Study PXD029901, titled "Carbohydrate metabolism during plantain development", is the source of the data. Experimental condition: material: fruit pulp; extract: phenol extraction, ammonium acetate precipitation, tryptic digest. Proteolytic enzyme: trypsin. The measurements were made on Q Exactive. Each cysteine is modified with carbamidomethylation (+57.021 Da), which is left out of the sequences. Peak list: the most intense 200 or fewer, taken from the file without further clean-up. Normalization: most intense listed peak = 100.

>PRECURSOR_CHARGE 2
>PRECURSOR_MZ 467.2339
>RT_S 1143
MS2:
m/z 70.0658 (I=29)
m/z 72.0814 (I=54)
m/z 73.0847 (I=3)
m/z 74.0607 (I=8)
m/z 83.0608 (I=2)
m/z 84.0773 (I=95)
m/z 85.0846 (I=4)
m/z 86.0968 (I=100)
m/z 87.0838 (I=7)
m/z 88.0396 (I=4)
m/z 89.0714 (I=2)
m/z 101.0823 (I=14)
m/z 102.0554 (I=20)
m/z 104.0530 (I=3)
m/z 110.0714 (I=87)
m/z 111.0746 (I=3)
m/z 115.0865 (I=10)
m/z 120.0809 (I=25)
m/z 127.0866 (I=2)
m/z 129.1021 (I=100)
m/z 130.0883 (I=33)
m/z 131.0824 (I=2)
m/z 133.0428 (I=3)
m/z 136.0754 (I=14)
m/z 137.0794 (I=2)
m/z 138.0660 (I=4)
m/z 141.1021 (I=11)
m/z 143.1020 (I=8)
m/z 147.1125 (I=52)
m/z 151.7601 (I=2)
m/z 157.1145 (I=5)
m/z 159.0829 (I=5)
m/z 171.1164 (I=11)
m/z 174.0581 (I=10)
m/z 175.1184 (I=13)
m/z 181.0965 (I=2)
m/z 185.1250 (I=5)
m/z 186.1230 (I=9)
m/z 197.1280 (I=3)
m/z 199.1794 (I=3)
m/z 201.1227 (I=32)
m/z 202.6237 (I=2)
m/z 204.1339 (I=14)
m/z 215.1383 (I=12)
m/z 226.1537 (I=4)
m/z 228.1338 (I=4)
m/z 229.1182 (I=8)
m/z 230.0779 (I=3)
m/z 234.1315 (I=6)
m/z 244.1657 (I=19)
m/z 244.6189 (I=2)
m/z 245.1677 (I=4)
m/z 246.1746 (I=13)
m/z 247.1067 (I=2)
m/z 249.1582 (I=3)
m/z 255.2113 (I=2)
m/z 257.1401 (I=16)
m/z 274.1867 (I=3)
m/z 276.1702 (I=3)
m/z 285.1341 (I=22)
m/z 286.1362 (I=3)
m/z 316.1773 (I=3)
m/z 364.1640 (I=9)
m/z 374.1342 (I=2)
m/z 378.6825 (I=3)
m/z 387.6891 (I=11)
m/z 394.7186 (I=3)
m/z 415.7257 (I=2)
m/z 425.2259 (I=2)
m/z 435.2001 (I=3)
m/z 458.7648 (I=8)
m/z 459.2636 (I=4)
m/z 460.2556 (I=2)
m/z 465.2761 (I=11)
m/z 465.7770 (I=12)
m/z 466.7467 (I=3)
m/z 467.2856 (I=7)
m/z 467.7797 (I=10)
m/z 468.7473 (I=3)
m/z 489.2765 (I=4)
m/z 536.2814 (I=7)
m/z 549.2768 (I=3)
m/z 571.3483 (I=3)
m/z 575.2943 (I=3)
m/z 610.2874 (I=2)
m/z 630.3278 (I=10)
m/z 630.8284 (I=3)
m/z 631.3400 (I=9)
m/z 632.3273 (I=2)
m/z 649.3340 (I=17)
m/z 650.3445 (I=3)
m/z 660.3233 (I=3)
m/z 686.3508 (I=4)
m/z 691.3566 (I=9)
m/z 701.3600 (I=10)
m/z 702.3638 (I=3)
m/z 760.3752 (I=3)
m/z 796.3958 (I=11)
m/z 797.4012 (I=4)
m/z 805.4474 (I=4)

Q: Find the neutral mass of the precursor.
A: The value is 932.453 Da, the product of (m/z − 1.00728) and 2.

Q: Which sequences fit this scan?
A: HFLTACGK (almost certain)

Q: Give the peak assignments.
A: 74.0607 (immonium T); 86.0968 (immonium L/I); 110.0714 (immonium H); 111.0746 (immonium H isotope); 120.0809 (immonium F); 129.1021 (y1-H2O); 130.0883 (y1-NH3); 133.0428 (immonium C(cam)); 147.1125 (y1); 186.1230 (y2-H2O); 204.1339 (y2); 257.1401 (a2); 285.1341 (b2); 286.1362 (b2 isotope); 364.1640 (y3); 435.2001 (y4); 649.3340 (y6); 796.3958 (y7); 797.4012 (y7 isotope)

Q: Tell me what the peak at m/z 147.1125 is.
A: The peak at m/z 147.1125 is the ion y1, which here means the last residue (K), charge 1+.